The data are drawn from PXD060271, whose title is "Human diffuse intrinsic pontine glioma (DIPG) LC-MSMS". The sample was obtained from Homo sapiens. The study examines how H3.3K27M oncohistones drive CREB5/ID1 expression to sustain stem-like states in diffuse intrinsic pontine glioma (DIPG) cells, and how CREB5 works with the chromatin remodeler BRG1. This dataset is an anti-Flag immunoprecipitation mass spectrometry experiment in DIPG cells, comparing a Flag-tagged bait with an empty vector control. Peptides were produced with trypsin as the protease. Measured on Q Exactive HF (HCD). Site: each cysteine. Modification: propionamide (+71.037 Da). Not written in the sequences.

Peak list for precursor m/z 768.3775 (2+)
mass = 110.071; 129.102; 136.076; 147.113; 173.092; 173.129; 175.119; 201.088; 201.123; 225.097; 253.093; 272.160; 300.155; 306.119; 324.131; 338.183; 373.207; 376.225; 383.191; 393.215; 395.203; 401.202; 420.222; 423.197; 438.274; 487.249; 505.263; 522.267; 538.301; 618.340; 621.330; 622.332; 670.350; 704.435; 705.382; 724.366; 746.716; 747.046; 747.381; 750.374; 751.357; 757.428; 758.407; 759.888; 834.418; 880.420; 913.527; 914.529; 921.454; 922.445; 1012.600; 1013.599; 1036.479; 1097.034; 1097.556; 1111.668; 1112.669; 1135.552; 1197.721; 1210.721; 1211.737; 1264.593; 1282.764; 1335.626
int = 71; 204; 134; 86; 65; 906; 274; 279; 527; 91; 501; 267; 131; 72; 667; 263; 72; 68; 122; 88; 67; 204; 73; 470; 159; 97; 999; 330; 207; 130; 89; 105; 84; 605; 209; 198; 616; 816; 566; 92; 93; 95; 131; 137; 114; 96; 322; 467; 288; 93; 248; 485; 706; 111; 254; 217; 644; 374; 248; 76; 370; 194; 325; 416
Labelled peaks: 147.113 [y1] | 505.263 [y5] | 618.340 [y6] | 705.382 [y7] | 834.418 [y8] | 921.454 [y9] | 1036.479 [y10] | 1135.552 [y11] | 1264.593 [y12] | 1335.626 [y13] | 201.123 [b2] | 272.160 [b3] | 401.202 [b4] | 129.102 [y1-H2O] | 487.249 [y5-H2O] | 383.191 [b4-H2O] | 173.129 [a2] | 373.207 [a4] | 300.155 [int. VAE]
Plausible peptides:
* TVAEVDSESLPSSSK | 99%
PTMs: none
Molecular formula: C63H106N16O28
Calculated mass: 1534.7362 Da
Error: +2.7 ppm
Intensity explained: 35%
Bond coverage: 10 of 14
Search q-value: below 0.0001
Protein match: DNA excision repair protein ERCC-5 (ERCC5, P28715)
Residues: 299-313
Observed mass: 1534.740 Da
Order not fixed by the main ion series: T1-V2, P11-S14